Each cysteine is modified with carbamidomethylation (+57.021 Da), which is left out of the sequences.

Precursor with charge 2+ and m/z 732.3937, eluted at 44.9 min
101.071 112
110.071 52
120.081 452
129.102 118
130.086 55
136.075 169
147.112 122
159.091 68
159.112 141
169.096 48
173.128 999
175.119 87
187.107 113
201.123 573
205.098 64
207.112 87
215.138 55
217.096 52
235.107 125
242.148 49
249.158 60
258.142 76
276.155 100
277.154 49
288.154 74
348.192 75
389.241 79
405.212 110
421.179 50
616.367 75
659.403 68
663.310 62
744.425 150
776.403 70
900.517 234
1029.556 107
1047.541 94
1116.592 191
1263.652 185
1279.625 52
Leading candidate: TVFSEGVQNLIEK (almost certain)
Chemical formula: C65H106N16O22
Bond coverage: 9 of 12
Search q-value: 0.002
Stretches of unproven order: T1-V2, G6-V7, N9-L10
Marked peaks:
101.071  Imm-Q
120.081  Imm-F
129.102  y1-H2O
130.086  y1-NH3
147.112  y1
173.128  a2
201.123  b2
207.112  FS-CO internal
217.096  FS-H2O internal
235.107  FS internal
258.142  y2-H2O
276.155  y2
348.192  b3
389.241  y3
616.367  y5
744.425  y6
900.517  y8
1029.556  y9
1116.592  y10
1263.652  y11

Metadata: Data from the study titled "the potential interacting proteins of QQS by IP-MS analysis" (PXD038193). The biological material was derived from Arabidopsis thaliana. The sample: material: anthers; time: flower stage 12-15; genotype: QQS overexpression (35S:QQS-Flag); extract: anti-FLAG immunoprecipitation. Protease: trypsin. Spectra were recorded on LTQ using HCD fragmentation.